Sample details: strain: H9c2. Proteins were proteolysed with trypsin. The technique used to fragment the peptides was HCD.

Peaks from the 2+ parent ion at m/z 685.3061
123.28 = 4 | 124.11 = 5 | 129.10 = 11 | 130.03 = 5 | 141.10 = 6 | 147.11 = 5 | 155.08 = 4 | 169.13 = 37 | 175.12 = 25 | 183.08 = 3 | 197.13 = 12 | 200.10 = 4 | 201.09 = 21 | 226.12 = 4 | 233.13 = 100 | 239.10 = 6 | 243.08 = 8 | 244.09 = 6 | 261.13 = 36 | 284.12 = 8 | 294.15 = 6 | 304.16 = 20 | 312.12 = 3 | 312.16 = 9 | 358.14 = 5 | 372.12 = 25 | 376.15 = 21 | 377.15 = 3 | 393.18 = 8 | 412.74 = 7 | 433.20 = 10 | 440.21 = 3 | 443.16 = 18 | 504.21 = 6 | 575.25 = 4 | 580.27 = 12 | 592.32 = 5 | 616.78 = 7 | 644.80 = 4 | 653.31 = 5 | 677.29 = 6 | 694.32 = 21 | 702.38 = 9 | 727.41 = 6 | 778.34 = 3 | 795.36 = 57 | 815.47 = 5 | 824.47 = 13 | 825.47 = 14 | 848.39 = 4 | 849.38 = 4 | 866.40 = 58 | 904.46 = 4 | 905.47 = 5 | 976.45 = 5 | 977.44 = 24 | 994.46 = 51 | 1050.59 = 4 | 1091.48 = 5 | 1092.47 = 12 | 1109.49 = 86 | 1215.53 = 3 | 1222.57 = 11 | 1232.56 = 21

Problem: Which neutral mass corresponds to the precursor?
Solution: The m/z less the proton mass (1.00728), all multiplied by 2, is 1368.598 Da.

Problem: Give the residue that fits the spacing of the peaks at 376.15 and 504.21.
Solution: Peak-to-peak difference 128.06; matches glutamine (Q), residue mass 128.06.

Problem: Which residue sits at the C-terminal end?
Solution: Arginine (R)

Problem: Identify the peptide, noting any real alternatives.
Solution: M[Oxidation]LDQATNFEER 99%

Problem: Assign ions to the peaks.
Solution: a2 = 233.13, y9 = 1109.49, y7 = 866.40, y6 = 795.36, y8 = 994.46, b2 = 261.13, y1 = 175.12, y8-NH3 = 977.44, y5 = 694.32, b3 = 376.15, y2 = 304.16, b2-CH4SO = 197.13, y4 = 580.27, y9-NH3 = 1092.47, y10 = 1222.57, y3 = 433.20, b3-CH4SO = 312.16, internal DQ = 244.09, b4 = 504.21, y5-NH3 = 677.29, y8-H2O = 976.45, precursor-CH4SO²⁺ = 653.31, b3-H2O = 358.14, y9-H2O = 1091.48, y7-H2O = 848.39, b5 = 575.25, internal QA = 200.10, y7-NH3 = 849.38, b4-CH4SO = 440.21, y6-NH3 = 778.34